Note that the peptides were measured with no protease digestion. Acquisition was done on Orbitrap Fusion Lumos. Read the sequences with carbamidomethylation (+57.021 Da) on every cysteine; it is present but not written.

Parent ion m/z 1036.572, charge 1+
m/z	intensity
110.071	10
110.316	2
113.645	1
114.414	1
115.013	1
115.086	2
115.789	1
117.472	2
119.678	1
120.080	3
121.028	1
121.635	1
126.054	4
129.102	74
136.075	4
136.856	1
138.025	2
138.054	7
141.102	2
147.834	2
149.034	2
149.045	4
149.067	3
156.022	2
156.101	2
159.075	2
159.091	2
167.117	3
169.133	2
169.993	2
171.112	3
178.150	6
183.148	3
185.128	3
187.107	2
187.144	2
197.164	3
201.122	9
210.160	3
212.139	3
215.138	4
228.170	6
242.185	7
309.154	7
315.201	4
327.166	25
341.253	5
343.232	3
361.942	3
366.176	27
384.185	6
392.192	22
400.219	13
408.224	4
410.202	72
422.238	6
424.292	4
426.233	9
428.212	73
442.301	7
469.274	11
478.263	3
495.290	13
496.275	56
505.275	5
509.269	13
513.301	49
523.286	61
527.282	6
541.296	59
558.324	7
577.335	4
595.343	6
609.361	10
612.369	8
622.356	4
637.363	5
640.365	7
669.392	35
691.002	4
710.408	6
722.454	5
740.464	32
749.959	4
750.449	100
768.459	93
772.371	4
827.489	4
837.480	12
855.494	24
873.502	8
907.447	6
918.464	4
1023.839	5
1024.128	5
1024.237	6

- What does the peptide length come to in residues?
  9 residues.

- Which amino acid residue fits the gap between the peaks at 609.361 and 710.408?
  With a residue mass of 101.048, threonine (T) matches the gap of 101.047.

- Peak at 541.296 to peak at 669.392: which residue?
  The residue mass of lysine (K) is 128.095, which matches the gap of 128.096.

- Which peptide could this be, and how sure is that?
  (pyro)-QSKTIKVSY (confident, 99%)

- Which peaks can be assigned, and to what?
  immonium Y (136.075), internal-VS (187.107), internal-TI-28 (187.144), internal-TI (215.138), internal-KV (228.170), internal-IK (242.185), internal-KVS (315.201), b3 (327.166), internal-IKV (341.253), internal-KTI (343.232), a4 (400.219), b4-18 (410.202), b4 (428.212), internal-TIKV (442.301), y4-18 (478.263), y4 (496.275), a5 (513.301), b5-18 (523.286), b5 (541.296), y5 (609.361), b6 (669.392), y6 (710.408), a7 (740.464), b7-18 (750.449), b7 (768.459), b8-18 (837.480), b8 (855.494)

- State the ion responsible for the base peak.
  The signal at m/z 750.449 corresponds to b7-18, namely the first 7 residues (QSKTIKV), charge 1+ after loss of water.